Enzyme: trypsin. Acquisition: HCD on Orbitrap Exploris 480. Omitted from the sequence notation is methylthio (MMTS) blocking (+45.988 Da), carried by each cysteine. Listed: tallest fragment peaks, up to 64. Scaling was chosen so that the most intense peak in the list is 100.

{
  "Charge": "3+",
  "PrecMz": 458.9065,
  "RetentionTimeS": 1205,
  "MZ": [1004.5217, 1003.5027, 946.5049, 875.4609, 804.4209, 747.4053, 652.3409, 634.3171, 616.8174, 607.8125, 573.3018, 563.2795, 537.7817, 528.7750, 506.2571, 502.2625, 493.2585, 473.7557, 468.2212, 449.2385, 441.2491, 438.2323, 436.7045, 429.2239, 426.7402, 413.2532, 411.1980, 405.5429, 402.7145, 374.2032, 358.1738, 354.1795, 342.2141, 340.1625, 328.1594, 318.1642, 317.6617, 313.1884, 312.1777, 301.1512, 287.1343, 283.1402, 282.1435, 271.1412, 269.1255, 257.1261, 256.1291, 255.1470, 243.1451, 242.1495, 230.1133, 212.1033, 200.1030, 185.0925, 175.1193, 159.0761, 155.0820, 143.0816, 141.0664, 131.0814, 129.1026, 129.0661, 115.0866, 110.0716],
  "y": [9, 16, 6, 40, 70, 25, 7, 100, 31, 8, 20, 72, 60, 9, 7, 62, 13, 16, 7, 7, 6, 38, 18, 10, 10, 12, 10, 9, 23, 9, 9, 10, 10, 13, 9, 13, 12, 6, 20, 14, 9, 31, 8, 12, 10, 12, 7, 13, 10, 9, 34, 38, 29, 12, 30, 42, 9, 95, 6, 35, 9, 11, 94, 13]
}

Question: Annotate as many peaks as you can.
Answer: y1 +R at 175.12, y2 +H at 312.18, y3 +H at 449.24, y4 +G at 506.26, y5 +G at 563.28, y5²⁺ at 282.14, y6 +A at 634.32, y6²⁺ at 317.66, y7 +L at 747.41, y7²⁺ at 374.20, y8 +G at 804.42, y8²⁺ at 402.71, y9 +A at 875.46, y9²⁺ at 438.23, y10 +A at 946.50, y10²⁺ at 473.76, y11²⁺ +G at 502.26, y12²⁺ +A at 537.78, y13²⁺ +A at 573.30, y14²⁺ +S at 616.82, y15²⁺ +A at 652.34, b2 +AA at 143.08, b3 +S at 230.11, b4 +A at 301.15, y14-H2O²⁺ at 607.81, b3-H2O at 212.10, b4-H2O at 283.14, b5-H2O at 354.18, b6-H2O at 411.20, a2 at 115.09, internal AG at 129.07, internal AS-CO at 131.08, internal AS-H2O at 141.07, internal AS at 159.08, internal AAG at 200.10, internal AGL at 242.15, internal GAAG at 257.13, internal AAGA at 271.14, internal SAAG at 287.13, internal AAGL at 313.19, imm(H) at 110.07

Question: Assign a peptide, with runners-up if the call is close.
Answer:
1. AASAAGAAGLAGGHHR [99%]

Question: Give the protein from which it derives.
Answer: General transcription factor IIE subunit 1 (Gtf2e1, A6IR94), residues 221 to 236.

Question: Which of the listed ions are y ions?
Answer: y1, y2, y3, y4, y5, y6, y7, y8, y9, y10, y11, y12, y13, y14 and y15.